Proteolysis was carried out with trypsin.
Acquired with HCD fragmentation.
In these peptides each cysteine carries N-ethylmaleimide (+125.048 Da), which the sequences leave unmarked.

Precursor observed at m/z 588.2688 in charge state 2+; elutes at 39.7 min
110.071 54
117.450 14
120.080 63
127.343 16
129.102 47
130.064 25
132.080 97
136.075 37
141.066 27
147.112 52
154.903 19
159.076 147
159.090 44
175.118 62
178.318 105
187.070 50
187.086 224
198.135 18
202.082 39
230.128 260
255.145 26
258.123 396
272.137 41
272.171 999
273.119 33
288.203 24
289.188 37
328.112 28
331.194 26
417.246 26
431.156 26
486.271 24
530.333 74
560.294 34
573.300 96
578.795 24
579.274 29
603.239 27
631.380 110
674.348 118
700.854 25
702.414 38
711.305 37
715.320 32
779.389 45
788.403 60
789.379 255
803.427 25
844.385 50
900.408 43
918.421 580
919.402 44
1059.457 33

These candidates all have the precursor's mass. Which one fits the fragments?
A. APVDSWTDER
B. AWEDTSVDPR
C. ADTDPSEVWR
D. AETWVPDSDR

B, i.e. AWEDTSVDPR. b and y ions matched to peaks: 1 for A, 9 for B, 2 for C and 1 for D.

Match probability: 0.99
Identified fragments:
175.118: y1
272.171: y2
486.271: y4
573.300: y5
674.348: y6
789.379: y7
918.421: y8
258.123: b2
603.239: b5
255.145: y2-17
900.408: y8-18
230.128: a2
579.274: precursor-18^2
431.156: WED internal
159.090: imm. W
Likely interfering peptide: DASAAHASFSNATLQAAK, charge 3, m/z 587.62; its peaks: y1 147.112, b2 187.070, y3 289.188, y4 417.246, y5 530.333, y6 631.380, y7 702.414, b8 711.305, b11 1059.457